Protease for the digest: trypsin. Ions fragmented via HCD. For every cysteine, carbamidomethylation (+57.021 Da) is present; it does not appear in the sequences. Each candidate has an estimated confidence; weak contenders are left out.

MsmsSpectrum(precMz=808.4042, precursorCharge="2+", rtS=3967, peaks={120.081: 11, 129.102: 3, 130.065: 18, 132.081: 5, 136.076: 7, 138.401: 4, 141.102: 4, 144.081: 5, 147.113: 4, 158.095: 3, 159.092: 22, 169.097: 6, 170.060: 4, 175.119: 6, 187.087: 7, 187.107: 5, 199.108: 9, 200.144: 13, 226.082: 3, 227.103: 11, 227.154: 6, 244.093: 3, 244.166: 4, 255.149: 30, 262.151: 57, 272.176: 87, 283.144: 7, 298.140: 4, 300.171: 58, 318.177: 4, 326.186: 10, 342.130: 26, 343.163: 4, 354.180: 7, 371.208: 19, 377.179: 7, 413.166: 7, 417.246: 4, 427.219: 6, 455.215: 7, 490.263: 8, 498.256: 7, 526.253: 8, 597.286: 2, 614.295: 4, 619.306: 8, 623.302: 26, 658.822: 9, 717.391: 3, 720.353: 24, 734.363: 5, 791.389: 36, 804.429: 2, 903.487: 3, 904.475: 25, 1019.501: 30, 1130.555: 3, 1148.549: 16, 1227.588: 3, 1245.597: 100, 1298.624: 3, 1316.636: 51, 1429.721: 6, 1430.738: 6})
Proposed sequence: WLAPEDLATELDSR (99%)
PTMs: none | Molecular formula: C71H110N18O25 | Error: +3.0 ppm | Matched intensity: 77% | Termini: one end was not made by the enzyme | Order not shown by the fragments: none
Annotation: 175.119: y1, 262.151: y2, 377.179: y3, 490.263: y4, 619.306: y5, 720.353: y6, 791.389: y7, 904.475: y8, 1019.501: y9, 1148.549: y10, 1245.597: y11, 623.302: y11++, 1316.636: y12, 658.822: y12++, 1429.721: y13, 300.171: b2, 371.208: b3, 1227.588: y11-H2O, 614.295: y11-H2O++, 1298.624: y12-H2O, 272.176: a2, 141.102: int AP-CO, 169.097: int AP, 199.108: int PE-CO, 227.103: int PE, 298.140: int APE, 342.130: int PED, 413.166: int APED, 455.215: int PEDL, 526.253: int PEDLA, 159.092: W immonium